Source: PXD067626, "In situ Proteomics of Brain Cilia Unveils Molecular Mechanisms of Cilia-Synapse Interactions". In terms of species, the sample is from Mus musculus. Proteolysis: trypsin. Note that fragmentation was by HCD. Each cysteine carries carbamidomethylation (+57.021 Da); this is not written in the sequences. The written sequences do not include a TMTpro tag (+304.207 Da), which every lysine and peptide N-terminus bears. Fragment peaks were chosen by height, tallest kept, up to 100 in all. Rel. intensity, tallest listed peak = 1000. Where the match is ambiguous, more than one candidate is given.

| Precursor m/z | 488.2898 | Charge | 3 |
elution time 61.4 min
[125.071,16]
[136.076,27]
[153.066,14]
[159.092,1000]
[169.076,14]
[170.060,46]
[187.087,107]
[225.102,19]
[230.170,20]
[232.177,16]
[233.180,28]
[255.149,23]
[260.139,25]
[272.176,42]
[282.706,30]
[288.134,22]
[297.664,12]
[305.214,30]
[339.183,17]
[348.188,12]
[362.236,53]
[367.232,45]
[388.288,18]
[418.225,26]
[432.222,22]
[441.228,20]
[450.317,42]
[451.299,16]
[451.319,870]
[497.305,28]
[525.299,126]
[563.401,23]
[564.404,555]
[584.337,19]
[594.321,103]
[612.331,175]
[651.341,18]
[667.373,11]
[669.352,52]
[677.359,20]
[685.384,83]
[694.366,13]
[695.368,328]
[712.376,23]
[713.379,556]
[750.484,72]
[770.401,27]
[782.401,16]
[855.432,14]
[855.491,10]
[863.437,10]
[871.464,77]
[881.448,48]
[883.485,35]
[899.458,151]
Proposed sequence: GYSTWLK, 0.98
Modified residues: only the fixed ones | Precursor mass error: -0.1 ppm | Intensity explained: 85% | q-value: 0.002 | From protein: Radixin (Rdx, P26043) | Protein positions: 54-60 | Organism: Mus musculus | Observed mass: 1461.848 Da
Fragment matches: [(136.076, "imm Y"), (159.092, "imm W"), (260.139, "internal TW-CO"), (282.706, "y2++"), (288.134, "internal TW"), (305.214, "whole tag"), (362.236, "b1"), (367.232, "y3-NH3++"), (451.319, "y1"), (497.305, "a2"), (525.299, "b2"), (564.404, "y2"), (584.337, "a3"), (594.321, "b3-H2O"), (612.331, "b3"), (685.384, "a4"), (695.368, "b4-H2O"), (713.379, "b4"), (750.484, "y3"), (871.464, "a5"), (881.448, "b5-H2O"), (899.458, "b5")]